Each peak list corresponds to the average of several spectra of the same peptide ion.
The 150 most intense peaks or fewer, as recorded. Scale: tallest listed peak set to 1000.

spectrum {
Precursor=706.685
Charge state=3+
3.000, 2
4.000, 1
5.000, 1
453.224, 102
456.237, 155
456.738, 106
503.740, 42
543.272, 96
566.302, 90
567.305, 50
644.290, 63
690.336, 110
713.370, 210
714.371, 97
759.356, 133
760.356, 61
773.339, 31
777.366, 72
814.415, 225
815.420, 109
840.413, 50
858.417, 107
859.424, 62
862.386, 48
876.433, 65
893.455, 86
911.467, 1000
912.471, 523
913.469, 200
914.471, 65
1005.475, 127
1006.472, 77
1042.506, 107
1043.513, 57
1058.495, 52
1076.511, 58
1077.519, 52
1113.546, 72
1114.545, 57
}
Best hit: TIAEQFSVEAMPTFLFMR
Est. probability: 99%
Other contenders: none
Modifications: none | Chemical formula: C97H148N22O27S2 | Calculated monoisotopic mass: 2117.0326 Da | Share of listed intensity explained: 95% | Order not fixed by the main ion series: T1-Q5, F16-R18
Fragment matches: y3 at 453.224 | y7²⁺ at 456.237 | y7²⁺ 13C at 456.738 | b5 at 543.272 | y4 at 566.302 | y4 13C at 567.305 | b6 at 690.336 | y5 at 713.370 | y5 13C at 714.371 | b7-H2O at 759.356 | b7-H2O 13C at 760.356 | b7 at 777.366 | y6 at 814.415 | y6 13C at 815.420 | b8-H2O at 858.417 | b8-H2O 13C at 859.424 | b8 at 876.433 | y7-H2O at 893.455 | y7 at 911.467 | y7 13C at 912.471 | y7 13C2 at 913.469 | y7 13C3 at 914.471 | b9 at 1005.475 | b9 13C at 1006.472 | y8 at 1042.506 | y8 13C at 1043.513 | b10-H2O at 1058.495 | b10 at 1076.511 | b10 13C at 1077.519 | y9 at 1113.546 | y9 13C at 1114.545

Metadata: The sample was obtained from Zea mays. How were the ions fragmented? By CID.